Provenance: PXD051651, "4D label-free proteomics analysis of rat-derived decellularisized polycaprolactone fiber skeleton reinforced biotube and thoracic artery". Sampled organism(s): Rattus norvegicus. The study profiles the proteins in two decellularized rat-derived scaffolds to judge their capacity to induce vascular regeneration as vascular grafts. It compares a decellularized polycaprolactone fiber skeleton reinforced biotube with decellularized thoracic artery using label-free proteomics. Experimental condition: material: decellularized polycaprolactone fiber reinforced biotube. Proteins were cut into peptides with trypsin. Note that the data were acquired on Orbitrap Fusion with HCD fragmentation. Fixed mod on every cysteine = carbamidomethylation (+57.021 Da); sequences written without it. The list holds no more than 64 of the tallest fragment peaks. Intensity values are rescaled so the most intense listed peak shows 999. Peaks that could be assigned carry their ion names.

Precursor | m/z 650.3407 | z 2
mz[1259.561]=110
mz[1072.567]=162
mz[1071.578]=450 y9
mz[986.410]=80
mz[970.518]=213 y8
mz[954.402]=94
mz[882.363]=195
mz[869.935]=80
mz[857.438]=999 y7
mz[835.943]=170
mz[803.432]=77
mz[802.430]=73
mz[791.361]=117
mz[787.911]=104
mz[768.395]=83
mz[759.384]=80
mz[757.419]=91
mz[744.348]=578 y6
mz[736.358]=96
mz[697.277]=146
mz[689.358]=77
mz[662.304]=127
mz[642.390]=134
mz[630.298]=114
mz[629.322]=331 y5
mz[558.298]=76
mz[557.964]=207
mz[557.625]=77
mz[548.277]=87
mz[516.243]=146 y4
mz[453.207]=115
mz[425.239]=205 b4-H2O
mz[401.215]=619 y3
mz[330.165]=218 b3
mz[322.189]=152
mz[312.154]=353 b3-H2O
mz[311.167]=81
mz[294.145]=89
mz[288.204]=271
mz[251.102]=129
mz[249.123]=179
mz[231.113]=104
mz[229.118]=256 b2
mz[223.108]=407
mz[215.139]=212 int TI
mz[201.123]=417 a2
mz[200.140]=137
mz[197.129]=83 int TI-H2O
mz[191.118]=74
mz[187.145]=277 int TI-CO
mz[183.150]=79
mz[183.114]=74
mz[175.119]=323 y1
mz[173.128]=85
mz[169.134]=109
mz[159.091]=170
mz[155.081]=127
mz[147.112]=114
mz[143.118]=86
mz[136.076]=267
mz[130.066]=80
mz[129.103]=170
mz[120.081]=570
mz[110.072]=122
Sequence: EVTILDLDPER - 99%
PTMs: none
Error: -3.8 ppm
Backbone bonds with an ion: 8 of 10
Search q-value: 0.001
Order not shown by the fragments: E1-V2, P9-E10